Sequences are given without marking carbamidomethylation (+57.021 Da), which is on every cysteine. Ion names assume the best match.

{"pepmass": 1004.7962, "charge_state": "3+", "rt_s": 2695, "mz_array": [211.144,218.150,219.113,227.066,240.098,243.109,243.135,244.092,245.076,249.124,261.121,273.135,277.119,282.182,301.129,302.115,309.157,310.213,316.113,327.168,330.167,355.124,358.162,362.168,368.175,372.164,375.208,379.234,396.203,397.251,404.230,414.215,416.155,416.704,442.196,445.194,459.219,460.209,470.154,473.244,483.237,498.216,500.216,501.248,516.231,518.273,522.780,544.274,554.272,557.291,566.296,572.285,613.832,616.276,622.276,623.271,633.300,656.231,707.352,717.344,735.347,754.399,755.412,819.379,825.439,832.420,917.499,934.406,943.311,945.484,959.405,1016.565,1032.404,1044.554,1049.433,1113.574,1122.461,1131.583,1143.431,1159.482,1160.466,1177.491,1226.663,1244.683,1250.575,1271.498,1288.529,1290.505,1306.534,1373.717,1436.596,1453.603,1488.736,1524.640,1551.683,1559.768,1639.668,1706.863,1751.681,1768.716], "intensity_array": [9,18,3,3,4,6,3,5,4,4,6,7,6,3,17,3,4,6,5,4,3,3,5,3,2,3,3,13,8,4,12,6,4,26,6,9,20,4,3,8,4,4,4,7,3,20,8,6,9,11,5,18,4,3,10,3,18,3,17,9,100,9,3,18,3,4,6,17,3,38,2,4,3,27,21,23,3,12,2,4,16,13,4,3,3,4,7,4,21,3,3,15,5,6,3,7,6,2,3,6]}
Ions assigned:
  218.15 y2 +AK
  404.23 y3 +W
  518.27 y4 +N
  633.30 y5 +D
  819.38 y6 +W
  934.41 y7 +D
  1049.43 y8 +D
  1177.49 y9 +Q
  1306.53 y10 +E
  1453.60 y11 +F
  1524.64 y12 +A
  1639.67 y13 +D
  1768.72 y14 +E
  301.13 b2 +HY
  414.22 b3 +L
  501.25 b4 +S
  572.29 b5 +A
  735.35 b6 +Y
  368.18 b6++
  416.70 b7++ +P
  945.48 b8 +I
  473.24 b8++
  1044.55 b9 +V
  522.78 b9++
  1131.58 b10 +S
  566.30 b10++
  1373.72 b12 +IE
  1488.74 b13 +D
  1559.77 b14 +A
  616.28 y5-NH3
  1032.40 y8-NH3
  1159.48 y9-H2O
  1160.47 y9-NH3
  1288.53 y10-H2O
  1751.68 y14-NH3
  396.20 b3-H2O
  483.24 b4-H2O
  554.27 b5-H2O
  1113.57 b10-H2O
  557.29 b10-H2O++
  1226.66 b11-H2O
  613.83 b11-H2O++
  273.14 a2
  707.35 a6
  211.14 internal-PI
  219.11 internal-AF
  227.07 internal-ED-H2O
  243.14 internal-IE
  244.09 internal-QD
  245.08 internal-ED
  249.12 internal-FE-CO
  261.12 internal-YP
  277.12 internal-FE
  302.12 internal-DW
  310.21 internal-PIV
  316.11 internal-EDA
  330.17 internal-SIE
  358.16 internal-IED
  372.16 internal-NWA
  416.16 internal-WDN
  445.19 internal-SIED
Interpretation: HYLSAYPIVSIEDAFEQDDWDNWAK [99%]
Formula: C139H190N32O44 | Calculated mass: 3011.3614 Da | Matched intensity: 79% | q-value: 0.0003 | Residues whose order the peaks leave open: H1-Y2, A24-K25

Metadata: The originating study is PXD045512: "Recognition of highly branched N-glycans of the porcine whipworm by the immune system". Material from Trichuris suis was analysed. The study characterises N-glycans of the porcine whipworm Trichuris suis and tests their recognition by lectins, C-reactive protein and infected pig sera using a natural glycan microarray. The deposited LC-MS/MS run is a proteomic identification of a selected SDS-PAGE gel band from worm material. The enzyme used for digestion was trypsin. The mass spectrometer was Q Exactive.